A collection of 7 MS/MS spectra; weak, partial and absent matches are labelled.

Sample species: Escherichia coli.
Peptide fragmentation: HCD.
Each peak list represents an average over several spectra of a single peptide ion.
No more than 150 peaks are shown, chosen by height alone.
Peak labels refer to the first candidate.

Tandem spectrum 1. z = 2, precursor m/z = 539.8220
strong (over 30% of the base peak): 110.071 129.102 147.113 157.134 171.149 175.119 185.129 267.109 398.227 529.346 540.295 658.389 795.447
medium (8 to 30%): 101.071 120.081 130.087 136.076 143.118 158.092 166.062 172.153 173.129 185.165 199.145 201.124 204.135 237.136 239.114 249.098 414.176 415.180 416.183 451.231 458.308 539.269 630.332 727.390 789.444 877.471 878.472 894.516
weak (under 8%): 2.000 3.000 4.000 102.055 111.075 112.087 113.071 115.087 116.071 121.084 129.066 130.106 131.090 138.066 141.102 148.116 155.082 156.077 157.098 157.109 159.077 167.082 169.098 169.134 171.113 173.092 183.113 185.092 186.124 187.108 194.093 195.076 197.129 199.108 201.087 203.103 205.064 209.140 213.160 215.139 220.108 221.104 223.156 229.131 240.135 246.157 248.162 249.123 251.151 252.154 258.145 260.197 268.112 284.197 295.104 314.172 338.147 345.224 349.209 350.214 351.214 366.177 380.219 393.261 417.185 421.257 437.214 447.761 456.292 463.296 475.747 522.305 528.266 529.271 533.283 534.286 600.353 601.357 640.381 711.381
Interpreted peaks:
175.119,y1
246.157,y2
345.224,y3
458.308,y4
529.346,y5
658.389,y6
795.447,y7
398.227,y7^2+
894.516,y8
447.761,y8^2+
185.129,b2
284.197,b3
421.257,b4
157.109,y1-H2O
158.092,y1-NH3
229.131,y2-NH3
640.381,y6-H2O
157.134,a2
393.261,a4
143.118,internal VA-CO
171.113,internal VA
173.092,internal EA-CO
185.165,internal LV-CO
201.087,internal EA
209.140,internal VH-CO
213.160,internal LV
237.136,internal VH
239.114,internal HE-CO
249.098,internal HE-H2O
267.109,internal HE
314.172,internal EAL
338.147,internal HEA
350.214,internal LVH
366.177,internal VHE
437.214,internal VHEA
451.231,internal HEAL
102.055,imm(E)
110.071,imm(H)
112.087,imm(R-NH3)
111.075,imm(H) 13C
268.112,internal HE 13C
Proposed sequence: ALVHEALVAR
Estimated probability: 0.99
Other contenders: none found

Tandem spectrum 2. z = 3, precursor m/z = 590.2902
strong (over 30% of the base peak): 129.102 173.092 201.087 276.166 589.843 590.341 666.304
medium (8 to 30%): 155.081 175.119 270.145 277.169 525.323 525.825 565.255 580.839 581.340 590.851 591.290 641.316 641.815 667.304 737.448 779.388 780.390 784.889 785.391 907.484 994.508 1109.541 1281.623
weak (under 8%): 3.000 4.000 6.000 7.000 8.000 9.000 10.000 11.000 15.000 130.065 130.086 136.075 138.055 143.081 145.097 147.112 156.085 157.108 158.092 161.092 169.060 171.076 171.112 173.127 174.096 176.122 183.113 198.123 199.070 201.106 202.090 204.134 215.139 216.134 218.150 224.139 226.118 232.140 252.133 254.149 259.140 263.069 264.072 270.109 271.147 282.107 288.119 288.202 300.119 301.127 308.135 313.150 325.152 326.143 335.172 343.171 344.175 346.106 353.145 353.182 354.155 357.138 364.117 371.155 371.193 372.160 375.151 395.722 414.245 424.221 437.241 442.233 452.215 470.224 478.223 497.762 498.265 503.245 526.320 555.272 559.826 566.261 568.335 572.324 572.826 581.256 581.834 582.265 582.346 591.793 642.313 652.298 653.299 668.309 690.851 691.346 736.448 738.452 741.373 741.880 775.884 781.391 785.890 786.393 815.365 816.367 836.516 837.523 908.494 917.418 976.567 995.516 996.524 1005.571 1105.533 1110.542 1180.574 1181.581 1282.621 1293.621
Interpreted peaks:
175.119,y1
276.166,y2
478.223,y4
565.255,y5
666.304,y6
779.388,y7
907.484,y8
994.508,y9
497.762,y9^2+
1109.541,y10
555.272,y10^2+
1180.574,y11
1281.623,y12
641.316,y12^2+
690.851,y13^2+
741.373,y14^2+
784.889,y15^2+
201.087,b2
288.119,b3
157.108,y1-H2O
158.092,y1-NH3
259.140,y2-NH3
775.884,y15-H2O^2+
270.109,b3-H2O
371.155,b4-H2O
470.224,b5-H2O
173.092,a2
198.123,internal SK-H2O
215.139,internal LT
216.134,internal SK
375.151,internal TADS
174.096,a2 13C
176.122,y1 13C
202.090,b2 13C
277.169,y2 13C
372.160,b4-H2O 13C
498.265,y9^2+ 13C
566.261,y5 13C
641.815,y12^2+ 13C
642.313,y12^2+ 13C2
667.304,y6 13C
668.309,y6 13C2
691.346,y13^2+ 13C
741.880,y14^2+ 13C
780.390,y7 13C
781.391,y7 13C2
785.391,y15^2+ 13C
785.890,y15^2+ 13C2
786.393,y15^2+ 13C3
908.494,y8 13C
995.516,y9 13C
996.524,y9 13C2
1110.542,y10 13C
1181.581,y11 13C
1282.621,y12 13C
Proposed sequence: AESTVTADSKLTSSDTR
Estimated probability: 0.99
Other contenders: none found

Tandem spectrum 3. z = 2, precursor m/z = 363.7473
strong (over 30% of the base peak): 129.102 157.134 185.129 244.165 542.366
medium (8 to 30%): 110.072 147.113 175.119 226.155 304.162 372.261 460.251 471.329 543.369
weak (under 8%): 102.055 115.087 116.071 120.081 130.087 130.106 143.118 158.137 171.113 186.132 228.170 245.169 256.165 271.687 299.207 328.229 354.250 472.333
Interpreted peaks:
147.113,y1
244.165,y2
372.261,y3
471.329,y4
542.366,y5
271.687,y5^2+
328.229,y6^2+
185.129,b2
256.165,b3
129.102,y1-H2O
130.087,y1-NH3
226.155,y2-H2O
354.250,y3-H2O
157.134,a2
228.170,a3
143.118,internal AV-CO
171.113,internal AV
299.207,internal AVK
130.106,y1-H2O 13C
158.137,a2 13C
186.132,b2 13C
245.169,y2 13C
472.333,y4 13C
543.369,y5 13C
Proposed sequence: ALAVKPK
Estimated probability: 0.99
Other contenders: none found

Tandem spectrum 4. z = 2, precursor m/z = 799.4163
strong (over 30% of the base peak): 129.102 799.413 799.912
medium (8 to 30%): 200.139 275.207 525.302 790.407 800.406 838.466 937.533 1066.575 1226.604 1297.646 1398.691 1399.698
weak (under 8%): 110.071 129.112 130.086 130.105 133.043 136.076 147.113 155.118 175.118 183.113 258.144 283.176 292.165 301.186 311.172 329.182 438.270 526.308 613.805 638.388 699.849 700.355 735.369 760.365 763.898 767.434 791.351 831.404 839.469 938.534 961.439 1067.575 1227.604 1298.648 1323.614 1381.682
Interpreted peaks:
147.113,y1
275.207,y2
438.270,y3
525.302,y4
638.388,y5
767.434,y6
838.466,y7
937.533,y8
1066.575,y9
1226.604,y10
613.805,y10^2+
1297.646,y11
1398.691,y12
699.849,y12^2+
763.898,y13^2+
200.139,b2
301.186,b3
760.365,b7
831.404,b8
1323.614,b12
129.102,y1-H2O
130.086,y1-NH3
183.113,b2-NH3
283.176,b3-H2O
790.407,prec-H2O^2+
799.413,prec^2+
292.165,internal YK
133.043,imm(C(cam))
136.076,imm(Y)
130.105,y1-H2O 13C
526.308,y4 13C
700.355,y12^2+ 13C
799.912,prec^2+ 13C
800.406,prec^2+ 13C2
839.469,y7 13C
938.534,y8 13C
1067.575,y9 13C
1227.604,y10 13C
1298.648,y11 13C
1399.698,y12 13C
Proposed sequence: AKTAC[+57.0215]EVAEISYKK
Estimated probability: 0.99
Other contenders: none found

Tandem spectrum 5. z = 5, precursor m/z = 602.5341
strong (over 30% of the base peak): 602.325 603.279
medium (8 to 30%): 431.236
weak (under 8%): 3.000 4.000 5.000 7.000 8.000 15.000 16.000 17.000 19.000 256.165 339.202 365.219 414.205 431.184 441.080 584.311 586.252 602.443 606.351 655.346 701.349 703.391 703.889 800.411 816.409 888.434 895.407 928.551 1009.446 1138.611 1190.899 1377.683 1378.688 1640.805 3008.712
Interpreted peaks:
701.349,y7
800.411,y8
1138.611,y11
703.391,y14^2+
256.165,b3
1377.683,b13
703.889,y14^2+ 13C
1378.688,b13 13C
Proposed sequence: AAIINALHLTEDDILPGLPIQVATTGHSK
Estimated probability: 0.60
Other contenders: none found

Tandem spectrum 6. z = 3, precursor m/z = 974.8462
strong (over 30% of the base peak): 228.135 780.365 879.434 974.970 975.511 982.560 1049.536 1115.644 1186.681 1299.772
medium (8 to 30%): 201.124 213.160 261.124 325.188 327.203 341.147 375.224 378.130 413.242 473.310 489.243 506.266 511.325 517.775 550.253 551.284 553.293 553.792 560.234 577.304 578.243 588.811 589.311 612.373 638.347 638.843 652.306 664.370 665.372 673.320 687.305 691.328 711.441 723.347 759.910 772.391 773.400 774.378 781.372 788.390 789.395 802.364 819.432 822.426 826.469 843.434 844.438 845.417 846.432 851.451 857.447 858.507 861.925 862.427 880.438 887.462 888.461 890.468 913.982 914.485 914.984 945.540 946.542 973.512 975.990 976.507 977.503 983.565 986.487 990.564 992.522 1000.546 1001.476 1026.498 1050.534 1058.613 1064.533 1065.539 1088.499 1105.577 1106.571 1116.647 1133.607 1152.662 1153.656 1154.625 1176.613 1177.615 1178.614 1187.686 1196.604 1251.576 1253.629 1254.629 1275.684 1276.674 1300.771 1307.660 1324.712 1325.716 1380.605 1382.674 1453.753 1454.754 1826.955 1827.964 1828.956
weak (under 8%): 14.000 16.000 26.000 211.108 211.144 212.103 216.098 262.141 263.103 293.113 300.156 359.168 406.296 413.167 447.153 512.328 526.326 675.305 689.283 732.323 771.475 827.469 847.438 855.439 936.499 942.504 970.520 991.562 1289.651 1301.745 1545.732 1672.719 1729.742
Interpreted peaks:
262.141,y2
375.224,y3
506.266,y4
577.304,y5
819.432,y7
890.468,y8
977.503,y9
1064.533,y10
1177.615,y11
517.775,b10^2+
1105.577,b11
553.293,b11^2+
1176.613,b12
588.811,b12^2+
1275.684,b13
638.347,b13^2+
936.499,y18-NH3^2+
553.792,b11^2+ 13C
589.311,b12^2+ 13C
638.843,b13^2+ 13C
1065.539,y10 13C
1106.571,b11 13C
1178.614,y11 13C
1276.674,b13 13C
Proposed sequence: AATIAHVQQNAAVLEVELSSAELAMLDK
Estimated probability: 0.99
Other contenders: none found

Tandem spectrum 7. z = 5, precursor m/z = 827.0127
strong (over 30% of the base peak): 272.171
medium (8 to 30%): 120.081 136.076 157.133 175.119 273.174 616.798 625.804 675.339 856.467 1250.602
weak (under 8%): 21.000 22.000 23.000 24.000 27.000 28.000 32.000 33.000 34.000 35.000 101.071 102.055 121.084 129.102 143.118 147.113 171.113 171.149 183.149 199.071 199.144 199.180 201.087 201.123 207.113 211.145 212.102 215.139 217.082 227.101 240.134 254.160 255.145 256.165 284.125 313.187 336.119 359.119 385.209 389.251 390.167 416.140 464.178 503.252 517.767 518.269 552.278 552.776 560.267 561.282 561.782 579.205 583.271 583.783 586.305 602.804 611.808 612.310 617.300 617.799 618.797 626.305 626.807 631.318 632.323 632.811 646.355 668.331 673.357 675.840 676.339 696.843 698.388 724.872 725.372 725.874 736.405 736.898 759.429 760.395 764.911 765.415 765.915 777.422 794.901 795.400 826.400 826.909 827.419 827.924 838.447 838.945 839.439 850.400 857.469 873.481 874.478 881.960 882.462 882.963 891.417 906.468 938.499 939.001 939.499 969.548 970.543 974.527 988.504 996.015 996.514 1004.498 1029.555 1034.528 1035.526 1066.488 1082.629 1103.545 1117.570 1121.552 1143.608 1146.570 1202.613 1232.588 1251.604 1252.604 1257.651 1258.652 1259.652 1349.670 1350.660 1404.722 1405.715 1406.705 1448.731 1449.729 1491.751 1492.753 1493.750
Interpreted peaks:
175.119,y1
272.171,y2
631.318,y5
856.467,y7
969.548,y8
1082.629,y9
736.405,y12^2+
764.911,y13^2+
838.447,y14^2+
881.960,y15^2+
938.499,y16^2+
996.015,y17^2+
1117.570,y19^2+
256.165,b3
385.209,b4
777.422,b8
906.468,b9
1034.528,b10
517.767,b10^2+
1121.552,b11
561.282,b11^2+
1250.602,b12
625.804,b12^2+
1349.670,b13
675.339,b13^2+
1448.731,b14
724.872,b14^2+
760.395,b15^2+
254.160,y2-H2O
255.145,y2-NH3
1103.545,b11-H2O
552.278,b11-H2O^2+
1232.588,b12-H2O
616.798,b12-H2O^2+
794.901,b16-H2O^2+
795.400,b16-NH3^2+
157.133,a2
143.118,internal VA-CO
171.113,internal VA
171.149,internal VV-CO
183.149,internal IP-CO
199.071,internal SE-H2O
199.144,internal VV
201.087,internal AE
201.123,internal LS
211.145,internal IP
217.082,internal SE
227.101,internal PE
284.125,internal GPE
336.119,internal YGD
359.119,internal DQD
390.167,internal PEY
416.140,internal GDQD
464.178,internal YGDQ
503.252,internal PEYI
101.071,imm(Q)
102.055,imm(E)
120.081,imm(F)
136.076,imm(Y)
121.084,imm(F) 13C
273.174,y2 13C
518.269,b10^2+ 13C
552.776,b11-H2O^2+ 13C
561.782,b11^2+ 13C
617.300,b12-H2O^2+ 13C
617.799,b12-H2O^2+ 13C2
626.305,b12^2+ 13C
626.807,b12^2+ 13C2
632.323,y5 13C
675.840,b13^2+ 13C
676.339,b13^2+ 13C2
725.372,b14^2+ 13C
725.874,b14^2+ 13C2
736.898,y12^2+ 13C
765.415,y13^2+ 13C
765.915,y13^2+ 13C2
838.945,y14^2+ 13C
839.439,y14^2+ 13C2
857.469,y7 13C
882.462,y15^2+ 13C
882.963,y15^2+ 13C2
939.001,y16^2+ 13C
939.499,y16^2+ 13C2
970.543,y8 13C
996.514,y17^2+ 13C
1035.526,b10 13C
1251.604,b12 13C
1252.604,b12 13C2
1350.660,b13 13C
1449.729,b14 13C
Proposed sequence: AIAELAHAEQSEVVASAYGDQDLSFGPEYIIPKPFDPR
Estimated probability: 0.99
Other contenders: none found